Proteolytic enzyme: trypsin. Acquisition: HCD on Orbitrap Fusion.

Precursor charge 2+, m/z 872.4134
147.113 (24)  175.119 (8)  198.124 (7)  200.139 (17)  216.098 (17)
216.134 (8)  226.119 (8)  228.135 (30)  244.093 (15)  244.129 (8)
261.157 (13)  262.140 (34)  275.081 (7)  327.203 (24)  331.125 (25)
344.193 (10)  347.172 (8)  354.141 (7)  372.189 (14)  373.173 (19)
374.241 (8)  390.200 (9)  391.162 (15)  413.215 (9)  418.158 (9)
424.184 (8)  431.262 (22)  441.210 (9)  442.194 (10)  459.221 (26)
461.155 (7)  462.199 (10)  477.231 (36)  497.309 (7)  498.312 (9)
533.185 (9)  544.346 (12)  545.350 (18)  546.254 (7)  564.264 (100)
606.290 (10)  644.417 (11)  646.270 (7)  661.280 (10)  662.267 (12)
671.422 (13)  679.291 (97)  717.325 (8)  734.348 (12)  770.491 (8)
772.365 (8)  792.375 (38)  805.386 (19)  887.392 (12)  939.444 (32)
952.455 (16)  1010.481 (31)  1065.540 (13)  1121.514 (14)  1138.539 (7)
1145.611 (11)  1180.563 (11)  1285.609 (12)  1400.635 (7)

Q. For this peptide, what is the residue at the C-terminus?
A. Lysine, symbol K.

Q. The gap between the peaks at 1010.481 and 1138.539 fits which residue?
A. Observed 128.058, residue mass 128.059, matched to glutamine (Q).

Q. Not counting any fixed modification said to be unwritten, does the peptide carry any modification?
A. The answer is yes: deamidation on N10.

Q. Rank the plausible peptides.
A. KSQDFQAFLN(+0.98)SSQDK [0.99]

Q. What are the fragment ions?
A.
y1+	147.113
b2-H2O+	198.124
internal SQ	216.098
b2+	216.134
internal QD	244.093
y2-H2O+	244.129
y2+	262.140
internal SQD	331.125
b3+	344.193
internal FQA	347.172
y3-H2O+	372.189
y3-NH3+	373.173
y3+	390.200
internal QDF	391.162
internal N(+0.98)SSQ	418.158
b4-H2O+	441.210
b4-NH3+	442.194
b4+	459.221
internal DFQA	462.199
y4+	477.231
y5-H2O+	546.254
y5+	564.264
b5+	606.290
y6-H2O+	661.280
y6-NH3+	662.267
y6+	679.291
b6-NH3+	717.325
b6+	734.348
y7+	792.375
b7+	805.386
y8+	939.444
b8+	952.455
y9+	1010.481
b9+	1065.540
y10-NH3+	1121.514
y10+	1138.539
b10+	1180.563
y11+	1285.609
y12+	1400.635

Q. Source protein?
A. Outer membrane protein (HMPREF0397_1767, D5REY2), residues 86 to 100.